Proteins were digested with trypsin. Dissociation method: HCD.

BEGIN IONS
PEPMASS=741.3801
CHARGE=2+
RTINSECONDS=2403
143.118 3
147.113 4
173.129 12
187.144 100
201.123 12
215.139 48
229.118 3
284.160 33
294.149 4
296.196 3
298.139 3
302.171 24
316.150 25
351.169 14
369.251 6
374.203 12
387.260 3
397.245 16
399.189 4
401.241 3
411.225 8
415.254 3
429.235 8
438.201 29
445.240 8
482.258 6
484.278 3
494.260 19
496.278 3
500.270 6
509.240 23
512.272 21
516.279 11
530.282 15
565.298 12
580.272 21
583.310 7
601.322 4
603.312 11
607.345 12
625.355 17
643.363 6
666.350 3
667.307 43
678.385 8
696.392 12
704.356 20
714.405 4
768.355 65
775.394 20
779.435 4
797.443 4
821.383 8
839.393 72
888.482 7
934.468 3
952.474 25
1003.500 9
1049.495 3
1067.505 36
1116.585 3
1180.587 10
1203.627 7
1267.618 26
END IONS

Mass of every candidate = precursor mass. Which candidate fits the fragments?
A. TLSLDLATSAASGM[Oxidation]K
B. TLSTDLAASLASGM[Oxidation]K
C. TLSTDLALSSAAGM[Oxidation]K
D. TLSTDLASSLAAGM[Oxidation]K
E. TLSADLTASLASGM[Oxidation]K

TLSLDLATSAASGM[Oxidation]K, option A.

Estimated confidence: near certain, 99%
Interpreted peaks: 147.11 is y1, 173.13 is internal-LS-CO, 187.14 is a2, 201.12 is internal-LS, 215.14 is b2, 229.12 is internal-LD, 284.16 is b3-H2O, 294.15 is y2, 298.14 is internal-SLD-H2O, 302.17 is b3, 316.15 is internal-SLD, 351.17 is y3, 374.20 is y4-CH4SO, 387.26 is a4, 397.25 is b4-H2O, 415.25 is b4, 429.24 is internal-LSLD, 438.20 is y4, 445.24 is y5-CH4SO, 509.24 is y5, 512.27 is b5-H2O, 516.28 is y6-CH4SO, 530.28 is b5, 580.27 is y6, 603.31 is y7-CH4SO, 625.36 is b6-H2O, 643.36 is b6, 667.31 is y7, 696.39 is b7-H2O, 704.36 is y8-CH4SO, 714.41 is b7, 768.36 is y8, 775.39 is y9-CH4SO, 797.44 is b8-H2O, 821.38 is y9-H2O, 839.39 is y9, 888.48 is y10-CH4SO, 934.47 is y10-H2O, 952.47 is y10, 1003.50 is y11-CH4SO, 1049.50 is y11-H2O, 1067.51 is y11, 1116.59 is y12-CH4SO, 1180.59 is y12, 1203.63 is y13-CH4SO, 1267.62 is y13